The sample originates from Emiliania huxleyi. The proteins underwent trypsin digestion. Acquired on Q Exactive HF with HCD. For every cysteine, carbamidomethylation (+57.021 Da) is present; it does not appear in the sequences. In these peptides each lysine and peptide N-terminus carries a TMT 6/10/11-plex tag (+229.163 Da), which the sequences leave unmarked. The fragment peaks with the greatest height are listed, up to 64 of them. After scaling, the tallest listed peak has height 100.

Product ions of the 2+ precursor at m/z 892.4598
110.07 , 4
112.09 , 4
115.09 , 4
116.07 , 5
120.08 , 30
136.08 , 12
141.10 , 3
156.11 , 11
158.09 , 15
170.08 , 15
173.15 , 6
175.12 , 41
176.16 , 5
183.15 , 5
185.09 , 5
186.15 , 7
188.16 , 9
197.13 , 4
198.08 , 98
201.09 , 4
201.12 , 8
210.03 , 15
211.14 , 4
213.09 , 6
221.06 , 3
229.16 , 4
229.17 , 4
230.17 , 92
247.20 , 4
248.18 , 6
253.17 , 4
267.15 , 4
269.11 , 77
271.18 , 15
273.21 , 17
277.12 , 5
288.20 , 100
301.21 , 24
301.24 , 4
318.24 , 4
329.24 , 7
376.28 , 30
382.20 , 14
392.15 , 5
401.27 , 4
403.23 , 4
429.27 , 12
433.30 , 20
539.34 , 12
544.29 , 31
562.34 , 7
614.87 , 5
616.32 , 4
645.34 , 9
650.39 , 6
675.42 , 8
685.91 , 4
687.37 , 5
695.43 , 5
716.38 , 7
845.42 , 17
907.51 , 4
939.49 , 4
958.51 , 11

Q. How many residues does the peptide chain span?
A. Its length is 13 residues.

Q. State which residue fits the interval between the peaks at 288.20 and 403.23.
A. The spacing comes out at 115.03. That corresponds to aspartate (D), residue mass 115.03.

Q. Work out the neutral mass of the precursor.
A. Mass (neutral) 1782.905 Da, computed as (m/z − 1.00728) × 2.

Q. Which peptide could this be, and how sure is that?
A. AQDTAELFFEDLR
Estimated confidence: very strong

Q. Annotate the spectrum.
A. 175.12 [y1 +R]; 288.20 [y2 +L]; 403.23 [y3 +D]; 939.49 [y7]; 301.21 [b1 +A]; 429.27 [b2 +Q]; 544.29 [b3 +D]; 645.34 [b4 +T]; 716.38 [b5 +A]; 845.42 [b6 +E]; 958.51 [b7 +L]; 158.09 [y1-NH3]; 271.18 [y2-NH3]; 273.21 [a1]; 401.27 [a2]; 392.15 [int(FED)]; 112.09 [R-NH3 immonium]; 120.08 [F immonium]; 230.17 [tag ion]